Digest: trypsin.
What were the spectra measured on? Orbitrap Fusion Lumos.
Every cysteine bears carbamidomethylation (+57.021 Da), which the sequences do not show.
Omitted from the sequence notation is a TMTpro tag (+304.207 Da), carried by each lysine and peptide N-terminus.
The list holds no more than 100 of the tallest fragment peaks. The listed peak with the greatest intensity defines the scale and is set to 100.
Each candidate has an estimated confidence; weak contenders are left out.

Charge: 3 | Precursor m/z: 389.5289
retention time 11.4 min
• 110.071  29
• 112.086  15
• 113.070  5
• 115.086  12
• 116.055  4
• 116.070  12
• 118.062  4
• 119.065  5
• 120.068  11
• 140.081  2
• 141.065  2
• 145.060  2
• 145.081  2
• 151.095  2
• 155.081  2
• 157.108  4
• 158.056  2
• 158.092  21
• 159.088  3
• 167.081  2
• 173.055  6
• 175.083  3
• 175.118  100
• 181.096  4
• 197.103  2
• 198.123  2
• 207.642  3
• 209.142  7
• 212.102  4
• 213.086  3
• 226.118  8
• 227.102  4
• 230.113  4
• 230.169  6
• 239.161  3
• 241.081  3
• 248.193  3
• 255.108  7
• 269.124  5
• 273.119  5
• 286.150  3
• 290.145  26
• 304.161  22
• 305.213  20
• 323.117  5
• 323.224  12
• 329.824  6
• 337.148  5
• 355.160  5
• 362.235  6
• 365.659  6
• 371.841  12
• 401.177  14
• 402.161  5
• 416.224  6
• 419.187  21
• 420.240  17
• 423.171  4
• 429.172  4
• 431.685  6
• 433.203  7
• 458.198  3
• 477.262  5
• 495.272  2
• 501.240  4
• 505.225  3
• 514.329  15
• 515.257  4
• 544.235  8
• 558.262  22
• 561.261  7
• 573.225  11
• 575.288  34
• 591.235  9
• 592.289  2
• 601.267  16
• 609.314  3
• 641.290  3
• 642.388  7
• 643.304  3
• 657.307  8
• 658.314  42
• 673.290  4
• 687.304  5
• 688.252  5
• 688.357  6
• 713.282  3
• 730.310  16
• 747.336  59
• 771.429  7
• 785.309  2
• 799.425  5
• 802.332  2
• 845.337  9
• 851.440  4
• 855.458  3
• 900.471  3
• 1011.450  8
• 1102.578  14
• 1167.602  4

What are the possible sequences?
DGDREDR - 98%

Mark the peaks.
112.086  R-17 immonium
157.108  y(1)-18
158.092  y(1)-17
175.118  y(1)
273.119  y(2)-17
290.145  y(2)
305.213  whole tag
337.148  y(5)-17(2+)
365.659  y(6)-17(2+)
401.177  y(3)-18
402.161  y(3)-17
419.187  y(3)
420.240  b(1)
458.198  int GDRE
477.262  b(2)
558.262  y(4)-17
575.288  y(4)
592.289  b(3)
673.290  y(5)-17
730.310  y(6)-17
747.336  y(6)

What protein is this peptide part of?
Eukaryotic translation initiation factor 3 subunit A (Eif3a, P23116), residues 1193 to 1199.

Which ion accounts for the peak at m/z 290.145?
m/z 290.145, ion y(2), the last 2 residues (DR), charge 1+.